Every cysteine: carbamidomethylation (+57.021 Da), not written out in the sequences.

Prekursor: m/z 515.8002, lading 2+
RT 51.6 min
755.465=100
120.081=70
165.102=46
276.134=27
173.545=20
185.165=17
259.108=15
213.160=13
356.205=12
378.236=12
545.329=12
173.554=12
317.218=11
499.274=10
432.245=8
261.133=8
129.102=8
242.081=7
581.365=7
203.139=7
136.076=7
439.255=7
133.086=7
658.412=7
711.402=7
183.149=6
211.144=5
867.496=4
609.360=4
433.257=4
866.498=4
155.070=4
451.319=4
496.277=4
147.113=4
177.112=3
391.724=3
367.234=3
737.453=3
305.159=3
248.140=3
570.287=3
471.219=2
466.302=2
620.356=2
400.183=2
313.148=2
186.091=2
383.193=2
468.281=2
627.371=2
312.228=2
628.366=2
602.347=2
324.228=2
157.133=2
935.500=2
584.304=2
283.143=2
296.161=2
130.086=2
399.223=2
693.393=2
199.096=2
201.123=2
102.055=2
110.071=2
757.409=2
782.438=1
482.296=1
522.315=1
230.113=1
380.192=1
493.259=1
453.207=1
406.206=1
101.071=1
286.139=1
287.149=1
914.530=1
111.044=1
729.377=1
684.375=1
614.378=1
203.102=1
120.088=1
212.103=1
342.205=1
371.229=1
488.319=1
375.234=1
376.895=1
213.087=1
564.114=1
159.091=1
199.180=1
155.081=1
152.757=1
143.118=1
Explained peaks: immonium Q = 101.071, immonium F = 120.081, y1-18 = 129.102, y1-17 = 130.086, y1 = 147.113, int PL-28 = 183.149, int PL = 211.144, a2 = 248.140, b2-17 = 259.108, b2 = 276.134, int LDG = 286.139, y3 = 317.218, int PLL = 324.228, int LLD = 342.205, y7^2+ = 378.236, int LLDG = 399.223, y4 = 432.245, y8-18^2+ = 433.257, int PLLD = 439.255, int PLLDG = 496.277, y5 = 545.329, int PLLDGL = 609.360, y6 = 658.412, y7-18 = 737.453, y7 = 755.465, y8-17 = 866.498
First choice: FQPLLDGLK, probability 99%
Chemical formula: C49H79N11O13
Monoisotopic mass: 1029.5859 Da
Error: -0.0 ppm
Cleavages seen: 6 of 8
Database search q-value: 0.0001
Taxon: Mus musculus
Precursor neutral mass: 1029.586 Da

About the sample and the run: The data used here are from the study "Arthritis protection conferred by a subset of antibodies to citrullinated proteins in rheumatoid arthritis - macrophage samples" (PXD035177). The sample was obtained from Mus musculus. Recorded for this sample: material: macrophage protein extract; treatment: LPS stimulation overnight; dose: 500 ng/ml LPS; extract: immunoprecipitation with biotinylated monoclonal antibody. Peptides were produced with trypsin as the protease. How were the spectra acquired? On Orbitrap Fusion Lumos, using HCD.